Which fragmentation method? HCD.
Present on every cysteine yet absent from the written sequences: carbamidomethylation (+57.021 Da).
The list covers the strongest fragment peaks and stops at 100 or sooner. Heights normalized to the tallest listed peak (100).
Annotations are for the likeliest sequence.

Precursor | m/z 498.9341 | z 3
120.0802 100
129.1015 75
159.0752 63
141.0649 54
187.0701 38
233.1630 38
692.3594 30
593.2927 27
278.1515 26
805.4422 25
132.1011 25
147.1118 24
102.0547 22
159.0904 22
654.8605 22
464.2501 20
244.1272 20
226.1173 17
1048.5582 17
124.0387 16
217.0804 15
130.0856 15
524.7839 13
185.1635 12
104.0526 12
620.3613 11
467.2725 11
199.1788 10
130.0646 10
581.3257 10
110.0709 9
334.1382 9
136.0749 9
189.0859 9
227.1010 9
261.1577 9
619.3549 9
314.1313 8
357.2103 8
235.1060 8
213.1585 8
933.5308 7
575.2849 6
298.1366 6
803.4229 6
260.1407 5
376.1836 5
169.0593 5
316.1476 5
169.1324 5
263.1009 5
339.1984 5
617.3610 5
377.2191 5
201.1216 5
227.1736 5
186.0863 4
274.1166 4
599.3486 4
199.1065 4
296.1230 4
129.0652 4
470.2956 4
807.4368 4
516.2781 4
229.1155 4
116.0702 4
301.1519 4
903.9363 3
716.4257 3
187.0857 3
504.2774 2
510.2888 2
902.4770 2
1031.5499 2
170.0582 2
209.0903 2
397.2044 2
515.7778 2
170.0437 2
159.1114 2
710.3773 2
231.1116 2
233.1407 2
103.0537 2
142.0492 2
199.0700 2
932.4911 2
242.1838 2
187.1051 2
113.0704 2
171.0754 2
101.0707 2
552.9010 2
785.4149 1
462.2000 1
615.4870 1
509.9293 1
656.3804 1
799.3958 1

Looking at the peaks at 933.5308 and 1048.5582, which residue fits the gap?
Spacing 115.0274 -> aspartate (D), residue mass 115.0269.

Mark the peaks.
y1 (147.1118); y2 (278.1515); y3 (377.2191); y4 (464.2501); y5 (593.2927); y6 (692.3594); y7 (805.4422); y8 (933.5308); y8++ (467.2725); y9 (1048.5582); y9++ (524.7839); y10++ (581.3257); y11++ (654.8605); b2 (187.0701); b3 (334.1382); b7 (803.4229); y1-H2O (129.1015); y1-NH3 (130.0856); y2-H2O (260.1407); y5-H2O (575.2849); y9-H2O++ (515.7778); y12-H2O++ (710.3773); b2-H2O (169.0593); b2-NH3 (170.0437); b7-H2O (785.4149); a2 (159.0752); SV-CO internal (159.1114); LV-CO internal (185.1635); SV internal (187.1051); ES-CO internal (189.0859); ES-H2O internal (199.0700); ID-CO internal (201.1216); LV internal (213.1585); ES internal (217.0804); ID internal (229.1155); FI-CO internal (233.1630); KL internal (242.1838); DK internal (244.1272); FI internal (261.1577); VES-H2O internal (298.1366); VES internal (316.1476); IDK internal (357.2103); FID internal (376.1836); IDKL internal (470.2956); FIDK internal (504.2774); imm. E (102.0547); imm. M (104.0526); imm. F (120.0802)

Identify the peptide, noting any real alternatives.
* GQ[Deamidated]FIDKLVESVMK - 0.99

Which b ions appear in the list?
b2, b3 and b7.